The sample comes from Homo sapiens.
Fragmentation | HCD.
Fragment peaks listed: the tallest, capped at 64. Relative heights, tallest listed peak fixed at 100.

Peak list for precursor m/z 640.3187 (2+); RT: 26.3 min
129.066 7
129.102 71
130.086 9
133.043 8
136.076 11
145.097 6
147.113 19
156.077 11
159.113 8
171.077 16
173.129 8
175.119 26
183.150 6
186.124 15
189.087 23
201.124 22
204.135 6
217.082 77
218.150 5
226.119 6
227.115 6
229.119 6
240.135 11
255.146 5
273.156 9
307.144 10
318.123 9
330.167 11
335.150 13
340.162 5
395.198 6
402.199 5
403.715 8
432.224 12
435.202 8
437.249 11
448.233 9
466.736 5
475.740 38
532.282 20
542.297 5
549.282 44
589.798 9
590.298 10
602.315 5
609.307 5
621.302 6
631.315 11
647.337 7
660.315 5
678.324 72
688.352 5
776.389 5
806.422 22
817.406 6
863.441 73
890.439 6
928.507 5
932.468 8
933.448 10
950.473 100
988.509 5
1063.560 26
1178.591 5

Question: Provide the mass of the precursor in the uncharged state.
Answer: The calculation (m/z − 1.00728) × 2 returns 1278.623 Da.

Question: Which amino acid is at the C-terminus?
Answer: That is arginine (R).

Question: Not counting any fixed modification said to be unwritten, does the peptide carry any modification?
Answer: Reportable modification: yes; carbamidomethylation on C10.

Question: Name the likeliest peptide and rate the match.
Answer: TDLSGKETIC[Carbamidomethyl]R
Confidence: firm, 99%
Other candidates: none

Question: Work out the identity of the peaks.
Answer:
950.47,y8
217.08,b2
863.44,y7
678.32,y5
549.28,y4
475.74,y8 2+
175.12,y1
1063.56,y9
189.09,a2
806.42,y6
201.12,internal LS
532.28,y9 2+
186.12,internal GK
335.15,y2
432.22,y7 2+
330.17,b3
631.32,precursor-H2O 2+
590.30,y10 2+ isotope
933.45,y8-NH3
318.12,y2-NH3
448.23,y3
273.16,internal SGK
589.80,y10 2+
403.72,y6 2+
133.04,imm(C(cam))
932.47,y8-H2O
173.13,internal LS-CO
229.12,internal DL
395.20,y6-NH3 2+
402.20,internal SGKE
1178.59,y10
602.32,b6
466.74,y8-H2O 2+
255.15,internal SGK-H2O
660.32,y5-H2O

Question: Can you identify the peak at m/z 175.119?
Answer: mz=175.119; ion=y1; description=the last residue (R), charge 1+